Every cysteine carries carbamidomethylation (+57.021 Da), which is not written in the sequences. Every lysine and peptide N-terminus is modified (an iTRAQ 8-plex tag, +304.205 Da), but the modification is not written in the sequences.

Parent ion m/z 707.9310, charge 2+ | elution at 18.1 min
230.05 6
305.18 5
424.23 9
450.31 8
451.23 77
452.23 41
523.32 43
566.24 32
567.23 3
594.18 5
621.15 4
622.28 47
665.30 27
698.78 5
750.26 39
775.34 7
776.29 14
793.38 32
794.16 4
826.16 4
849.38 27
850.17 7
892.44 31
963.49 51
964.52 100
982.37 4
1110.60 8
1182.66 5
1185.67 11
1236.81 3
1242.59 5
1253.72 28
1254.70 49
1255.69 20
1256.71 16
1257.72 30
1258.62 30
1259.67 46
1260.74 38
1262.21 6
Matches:
1) FAVQVDK (confidence 99%)
Modifications: only the fixed ones
Elemental formula: C51[13C]14H107N15[15N]2O17
Theoretical neutral mass: 1413.8441 Da
Precursor error: +2.3 ppm
Intensity explained: 59%
Order taken from the database: none
Peak labels: 424.23 = a1; 451.23 = y1; 523.32 = b2; 566.24 = y2; 567.23 = y2 isotope; 594.18 = a3; 622.28 = b3; 665.30 = y3; 698.78 = p-H2O++; 750.26 = b4; 775.34 = y4-H2O; 776.29 = y4-NH3; 793.38 = y4; 849.38 = b5; 892.44 = y5; 963.49 = y6; 964.52 = b6

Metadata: The sample material stems from Saccharomyces cerevisiae. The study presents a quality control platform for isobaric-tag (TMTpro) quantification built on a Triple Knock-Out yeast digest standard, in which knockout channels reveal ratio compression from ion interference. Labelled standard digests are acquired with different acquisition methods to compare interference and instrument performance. Yeast digests labelled with TMTpro following the SL-TMT protocol; analysed on Orbitrap Fusion/Fusion Lumos by real-time search SPS-MS3 or high-resolution MS2. enzyme=trypsin. The fragmentation method was CID. MS2 resolution: low (0.5 m/z tolerance).